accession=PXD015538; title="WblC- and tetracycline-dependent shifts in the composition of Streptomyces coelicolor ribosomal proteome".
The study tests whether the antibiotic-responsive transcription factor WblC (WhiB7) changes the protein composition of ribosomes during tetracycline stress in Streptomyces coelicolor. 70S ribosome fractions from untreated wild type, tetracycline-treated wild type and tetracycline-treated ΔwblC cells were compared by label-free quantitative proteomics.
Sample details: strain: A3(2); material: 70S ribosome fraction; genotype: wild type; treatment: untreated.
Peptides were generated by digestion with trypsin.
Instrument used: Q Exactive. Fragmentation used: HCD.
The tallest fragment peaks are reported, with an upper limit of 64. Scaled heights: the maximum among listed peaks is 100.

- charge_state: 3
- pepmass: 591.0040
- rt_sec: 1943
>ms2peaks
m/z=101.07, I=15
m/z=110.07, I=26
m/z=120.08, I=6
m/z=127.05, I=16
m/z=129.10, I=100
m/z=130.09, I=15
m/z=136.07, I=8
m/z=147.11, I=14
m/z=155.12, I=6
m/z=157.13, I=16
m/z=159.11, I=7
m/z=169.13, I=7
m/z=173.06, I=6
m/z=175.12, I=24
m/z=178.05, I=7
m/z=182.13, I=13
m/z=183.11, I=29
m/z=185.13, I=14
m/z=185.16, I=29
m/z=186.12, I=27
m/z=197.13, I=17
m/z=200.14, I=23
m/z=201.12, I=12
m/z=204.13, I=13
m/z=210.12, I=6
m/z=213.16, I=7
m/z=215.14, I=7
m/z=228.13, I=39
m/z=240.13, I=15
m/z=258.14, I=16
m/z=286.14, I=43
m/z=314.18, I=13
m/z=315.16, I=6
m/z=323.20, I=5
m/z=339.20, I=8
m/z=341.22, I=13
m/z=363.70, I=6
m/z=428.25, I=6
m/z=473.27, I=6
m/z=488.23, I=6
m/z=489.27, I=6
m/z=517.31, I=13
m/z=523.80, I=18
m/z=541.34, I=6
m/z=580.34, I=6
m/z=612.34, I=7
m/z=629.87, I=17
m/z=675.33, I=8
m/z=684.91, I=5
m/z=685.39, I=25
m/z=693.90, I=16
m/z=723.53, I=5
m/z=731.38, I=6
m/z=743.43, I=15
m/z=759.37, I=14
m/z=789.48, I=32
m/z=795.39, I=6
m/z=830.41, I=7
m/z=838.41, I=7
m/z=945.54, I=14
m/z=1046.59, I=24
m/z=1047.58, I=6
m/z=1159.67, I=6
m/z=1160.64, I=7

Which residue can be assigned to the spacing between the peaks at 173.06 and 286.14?
For a gap of 113.08, the match is leucine or isoleucine (L/I), with residue mass 113.08.

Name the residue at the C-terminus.
Lysine [K].

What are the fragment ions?
Imm-Q: 101.07
y1-H2O: 129.10
y1-NH3: 130.09
y1: 147.11
b2: 173.06
y2-H2O: 186.12
y2: 204.13
a3: 258.14
b3: 286.14
y3-H2O: 314.18
y3-NH3: 315.16
y6(2+): 323.20
int. LVQ: 341.22
y9(2+): 473.27
y5: 517.31
y10(2+): 523.80
y11(2+): 580.34
b6: 612.34
y12(2+): 629.87
y13-NH3(2+): 685.39
y13(2+): 693.90
y14(2+): 743.43
y9: 945.54
y10: 1046.59
y11: 1159.67

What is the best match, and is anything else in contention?
GDLVQVITGKDKGKQGK (confident)

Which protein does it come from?
Large ribosomal subunit protein uL24 (rplX, Q9L0C9), residues 6 to 22.

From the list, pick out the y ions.
y1, y2, y5, y6, y9, y10, y11, y12, y13 and y14.

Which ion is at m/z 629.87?
The ion y12(2+) accounts for m/z 629.87: the last 12 residues (VITGKDKGKQGK), charge 2+.

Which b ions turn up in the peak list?
b2, b3 and b6.